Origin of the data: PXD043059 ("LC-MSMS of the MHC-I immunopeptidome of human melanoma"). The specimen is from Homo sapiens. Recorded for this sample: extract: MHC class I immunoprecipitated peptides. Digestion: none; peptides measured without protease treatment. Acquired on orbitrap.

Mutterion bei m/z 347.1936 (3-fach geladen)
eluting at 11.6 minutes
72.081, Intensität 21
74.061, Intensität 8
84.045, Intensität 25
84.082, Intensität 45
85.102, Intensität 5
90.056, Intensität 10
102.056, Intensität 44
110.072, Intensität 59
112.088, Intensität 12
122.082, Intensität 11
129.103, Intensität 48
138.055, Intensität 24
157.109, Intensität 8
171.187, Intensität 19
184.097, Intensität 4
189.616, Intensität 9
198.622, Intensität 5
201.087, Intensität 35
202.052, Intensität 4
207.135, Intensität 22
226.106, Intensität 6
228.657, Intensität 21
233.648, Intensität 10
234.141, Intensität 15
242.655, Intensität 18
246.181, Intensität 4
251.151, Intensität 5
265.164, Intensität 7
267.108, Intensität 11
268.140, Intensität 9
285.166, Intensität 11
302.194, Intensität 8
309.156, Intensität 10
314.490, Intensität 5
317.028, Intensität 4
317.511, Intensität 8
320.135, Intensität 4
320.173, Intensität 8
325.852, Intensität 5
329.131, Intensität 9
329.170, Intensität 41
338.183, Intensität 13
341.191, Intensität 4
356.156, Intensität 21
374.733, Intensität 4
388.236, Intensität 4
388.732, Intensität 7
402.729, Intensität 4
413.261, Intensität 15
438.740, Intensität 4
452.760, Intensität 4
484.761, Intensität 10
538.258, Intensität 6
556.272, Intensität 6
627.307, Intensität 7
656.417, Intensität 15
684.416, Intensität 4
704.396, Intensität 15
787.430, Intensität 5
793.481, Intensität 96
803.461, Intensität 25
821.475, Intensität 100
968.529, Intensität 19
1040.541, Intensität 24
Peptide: RQKASIHEA [65%]; RQKASLHEA [30%]
Fragment matches, taking the likeliest candidate: 90.056 = y1, 356.156 = y3, 556.272 = y5, 627.307 = y6, 285.166 = b2, 413.261 = b3, 207.135 = b3(2+), 242.655 = b4(2+), 684.416 = b6, 821.475 = b7, 201.087 = y2-18, 538.258 = y5-18, 268.140 = b2-17, 198.622 = b3-17(2+), 233.648 = b4-18(2+), 234.141 = b4-17(2+), 803.461 = b7-18, 402.729 = b7-17(2+), 656.417 = a6, 793.481 = a7, 341.191 = parent-18(3+), 320.173 = internal SIH-18, 338.183 = internal SIH, 84.045 = immonium E-18, 84.082 = immonium K-17, 102.056 = immonium E, 110.072 = immonium H, 112.088 = immonium R-17